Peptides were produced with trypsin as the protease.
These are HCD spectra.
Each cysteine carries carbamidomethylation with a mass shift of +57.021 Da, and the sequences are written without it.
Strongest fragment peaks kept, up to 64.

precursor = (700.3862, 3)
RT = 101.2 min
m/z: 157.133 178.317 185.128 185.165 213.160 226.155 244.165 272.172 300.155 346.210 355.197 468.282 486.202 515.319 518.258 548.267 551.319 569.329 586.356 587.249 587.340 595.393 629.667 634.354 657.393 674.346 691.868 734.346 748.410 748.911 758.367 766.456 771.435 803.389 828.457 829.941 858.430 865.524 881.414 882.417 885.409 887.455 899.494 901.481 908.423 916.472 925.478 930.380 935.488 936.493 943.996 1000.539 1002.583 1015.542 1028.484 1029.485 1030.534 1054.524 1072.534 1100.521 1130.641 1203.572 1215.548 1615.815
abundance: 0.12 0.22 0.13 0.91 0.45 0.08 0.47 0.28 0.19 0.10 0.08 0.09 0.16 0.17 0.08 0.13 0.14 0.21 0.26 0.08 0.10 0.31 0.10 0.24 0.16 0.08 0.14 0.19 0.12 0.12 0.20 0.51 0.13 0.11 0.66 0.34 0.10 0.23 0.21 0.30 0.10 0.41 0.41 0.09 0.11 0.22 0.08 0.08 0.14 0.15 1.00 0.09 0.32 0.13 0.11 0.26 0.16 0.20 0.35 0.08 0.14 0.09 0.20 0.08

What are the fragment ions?
272.172 is y2, 595.393 is y5, 766.456 is y7, 865.524 is y8, 1002.583 is y9, 1130.641 is y10, 634.354 is y11²⁺, 691.868 is y12²⁺, 748.410 is y13²⁺, 829.941 is y14²⁺, 887.455 is y15²⁺, 943.996 is y16²⁺, 629.667 is y16³⁺, 1000.539 is y17²⁺, 213.160 is b2, 935.488 is y16-NH3²⁺, 185.165 is a2, 748.911 is y13²⁺ 13C

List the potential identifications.
  VILDYLDHQHVGNPLIPR [99%]
Another precursor seems to contribute: LGTTLTPMGAEMAGNAAGTIPK [z=3] - 244.165 is y2, 515.319 is y5, 586.356 is y6, 587.340 is b6, 657.393 is y7, 771.435 is y8, 828.457 is y9, 899.494 is y10, 1030.534 is y11, 1072.534 is b11, 1203.572 is b12